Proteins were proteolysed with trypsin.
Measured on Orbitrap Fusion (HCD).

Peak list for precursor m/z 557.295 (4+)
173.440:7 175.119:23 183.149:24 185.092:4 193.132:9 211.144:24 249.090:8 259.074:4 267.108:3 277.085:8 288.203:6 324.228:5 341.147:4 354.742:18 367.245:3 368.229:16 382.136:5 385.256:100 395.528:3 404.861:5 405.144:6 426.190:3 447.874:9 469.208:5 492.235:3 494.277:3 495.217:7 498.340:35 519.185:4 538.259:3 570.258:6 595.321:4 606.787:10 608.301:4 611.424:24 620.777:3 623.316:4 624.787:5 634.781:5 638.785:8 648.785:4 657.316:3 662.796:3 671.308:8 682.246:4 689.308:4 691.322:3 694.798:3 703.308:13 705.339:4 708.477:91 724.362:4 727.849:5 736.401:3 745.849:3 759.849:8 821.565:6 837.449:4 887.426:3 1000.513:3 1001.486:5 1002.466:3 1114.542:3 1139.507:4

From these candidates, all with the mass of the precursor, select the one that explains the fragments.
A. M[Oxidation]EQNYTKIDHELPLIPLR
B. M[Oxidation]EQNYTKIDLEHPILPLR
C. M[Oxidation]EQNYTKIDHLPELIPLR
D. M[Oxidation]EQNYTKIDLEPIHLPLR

A, that is, M[Oxidation]EQNYTKIDHELPLIPLR. Matched b and y ions stand at 20 for A, 16 for B, 14 for C and 12 for D.

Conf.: 99%
Marked peaks: y1+ (175.119), y2+ (288.203), y3+ (385.256), y3++ (193.132), y4+ (498.340), y5+ (611.424), y6+ (708.477), y6++ (354.742), y7+ (821.565), b2+ (277.085), b3+ (405.144), b4+ (519.185), b5+ (682.246), b9+ (1139.507), b9++ (570.258), b10++ (638.785), b10+++ (426.190), b11++ (703.308), b11+++ (469.208), b12++ (759.849), y3-H2O+ (367.245), y3-NH3+ (368.229), b2-H2O+ (259.074), b3-CH4SO+ (341.147), b11-NH3++ (694.798), a2+ (249.090), int(LP-CO) (183.149), int(LP) (211.144), int(HE) (267.108), int(LPL) (324.228), int(DHE) (382.136), int(IDHE) (495.217)